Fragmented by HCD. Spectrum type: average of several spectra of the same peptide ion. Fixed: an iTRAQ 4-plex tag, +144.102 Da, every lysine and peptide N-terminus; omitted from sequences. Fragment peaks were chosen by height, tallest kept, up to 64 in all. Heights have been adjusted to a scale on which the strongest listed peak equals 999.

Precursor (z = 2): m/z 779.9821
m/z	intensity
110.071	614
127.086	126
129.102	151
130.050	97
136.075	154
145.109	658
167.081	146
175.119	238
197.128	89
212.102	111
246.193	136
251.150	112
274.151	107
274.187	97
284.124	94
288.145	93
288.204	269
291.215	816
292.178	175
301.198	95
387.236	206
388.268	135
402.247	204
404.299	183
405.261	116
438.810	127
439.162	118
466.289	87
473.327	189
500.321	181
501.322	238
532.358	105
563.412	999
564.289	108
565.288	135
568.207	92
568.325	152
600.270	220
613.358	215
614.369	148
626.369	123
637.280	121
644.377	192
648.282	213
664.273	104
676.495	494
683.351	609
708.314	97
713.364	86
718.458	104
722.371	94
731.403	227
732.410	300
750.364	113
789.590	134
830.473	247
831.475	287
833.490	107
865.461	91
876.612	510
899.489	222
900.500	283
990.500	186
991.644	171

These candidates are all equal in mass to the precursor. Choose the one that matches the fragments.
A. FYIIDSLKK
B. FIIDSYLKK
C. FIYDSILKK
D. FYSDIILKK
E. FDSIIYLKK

Answer: C

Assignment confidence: 0.99
Labelled peaks: 136.075 imm. Y, 145.109 whole tag, 274.187 y1-NH3, 291.215 y1, 292.178 b1, 405.261 b2, 438.810 y5^2, 563.412 y2, 568.325 b3, 626.369 b8-NH3^2, 676.495 y3, 683.351 b4, 865.461 b6-H2O, 876.612 y5, 991.644 y6